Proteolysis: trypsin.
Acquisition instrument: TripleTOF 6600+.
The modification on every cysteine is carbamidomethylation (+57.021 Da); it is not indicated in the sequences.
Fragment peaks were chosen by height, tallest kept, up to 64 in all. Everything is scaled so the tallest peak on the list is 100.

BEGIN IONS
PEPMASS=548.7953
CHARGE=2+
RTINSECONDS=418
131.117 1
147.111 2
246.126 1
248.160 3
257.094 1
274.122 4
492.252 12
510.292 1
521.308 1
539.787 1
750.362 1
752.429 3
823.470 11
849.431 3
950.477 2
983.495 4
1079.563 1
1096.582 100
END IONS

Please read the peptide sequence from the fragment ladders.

Precursor m/z 548.7953, charge 2+, neutral mass 1095.576 Da.

We read the y series from the C-terminus, starting from water plus a proton (19.018):
y1 147.111: +128.093 = K
y2 248.160: +101.049 = T
y4 510.292: +262.132 = a mass that would fit V + Y
y6 752.429: +242.137 = a mass that would fit E + L/I, or K + N
y7 823.470: +71.041 = A
y8 983.495: +160.025 = C(+57.02)
Last y ion to MH+: 113.09 = L/I

Start at 1.007 (a proton) and follow the b series from the N-terminus:
b2 274.122: +273.115 = a mass that would fit C(+57.02) + L/I, or S + W
b? 750.362: +476.240 = unidentified residues
b? 849.431: +99.069 = V
b? 950.477: +101.046 = T
MH+ minus water minus the last b ion: 128.10 = K

Between the cleavages of b 750.362 and y 510.292, by the precursor mass: 163.06 = Y

So far the sequence reads LCA[242.137]YVTK, with masses in place of the unread parts. Mass does not tell L from I, so L stands for either.

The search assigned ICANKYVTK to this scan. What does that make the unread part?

242.137 Da is NK, whose residues add up to 242.138.
Its calculated mass is 1095.575 Da, and the precursor gives 1095.576.

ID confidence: very high
What each peak is:
ion	m/z
y1	147.111
a2	246.126
y2	248.160
b2	274.122
y8^2	492.252
y4	510.292
p-18^2	539.787
b6	750.362
y6	752.429
y7	823.470
b7	849.431
b8	950.477
y8	983.495
p	1096.582